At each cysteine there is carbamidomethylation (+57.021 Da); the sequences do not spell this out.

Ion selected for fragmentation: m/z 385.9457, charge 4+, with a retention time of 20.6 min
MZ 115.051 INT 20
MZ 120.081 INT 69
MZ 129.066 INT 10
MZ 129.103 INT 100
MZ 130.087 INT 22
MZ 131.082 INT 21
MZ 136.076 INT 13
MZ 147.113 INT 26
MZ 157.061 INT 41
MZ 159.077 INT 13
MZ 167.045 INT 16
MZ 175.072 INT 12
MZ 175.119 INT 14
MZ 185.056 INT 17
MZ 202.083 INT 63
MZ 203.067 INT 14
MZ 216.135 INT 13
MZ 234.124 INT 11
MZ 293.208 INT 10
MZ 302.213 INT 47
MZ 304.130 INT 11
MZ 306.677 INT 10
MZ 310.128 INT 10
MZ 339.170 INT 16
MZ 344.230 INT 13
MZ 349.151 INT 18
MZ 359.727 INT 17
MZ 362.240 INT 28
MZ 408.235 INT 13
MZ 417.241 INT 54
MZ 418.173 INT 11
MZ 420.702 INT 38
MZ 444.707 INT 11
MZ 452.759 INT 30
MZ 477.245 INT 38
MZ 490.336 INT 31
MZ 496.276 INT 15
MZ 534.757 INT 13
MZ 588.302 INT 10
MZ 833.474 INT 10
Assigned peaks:
m/z 147.11: y1 +K
m/z 362.24: y3 +SK
m/z 490.34: y4 +K
m/z 302.21: y5(2+) +I
m/z 359.73: y6(2+) +D
m/z 833.47: y7 +D
m/z 417.24: y7(2+)
m/z 452.76: y8(2+) +A
m/z 496.28: y9(2+) +S
m/z 202.08: b2 +SN
m/z 349.15: b3 +F
m/z 129.10: y1-H2O
m/z 130.09: y1-NH3
m/z 344.23: y3-H2O
m/z 293.21: y5-H2O(2+)
m/z 408.24: y7-H2O(2+)
m/z 588.30: y11-NH3(2+)
m/z 185.06: b2-NH3
m/z 418.17: b4-H2O
m/z 131.08: internal-SA-CO
m/z 159.08: internal-SA
m/z 216.14: internal-KS
m/z 120.08: immonium F
Match: SNFSNSADDIKSKK 99%
Modifications: none | Formula: C64H105N19O25 | Theoretical neutral mass: 1539.7529 Da | Mass error: +0.5 ppm | Source protein: Chromobox protein homolog 5 (CBX5, P45973) | Position in protein: 92-105 | Species: Homo sapiens | Neutral mass: 1539.754 Da | Residues the ladder does not order: S1-N2, S4-N5, S12-K13

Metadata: The sample is from Homo sapiens. Conditions of this sample: strain: K562; material: nuclear fraction; extract: total protein; method: nanoLC-MS/MS Q Exactive Plus, data-dependent. The digesting enzyme was trypsin. Frag. method: HCD.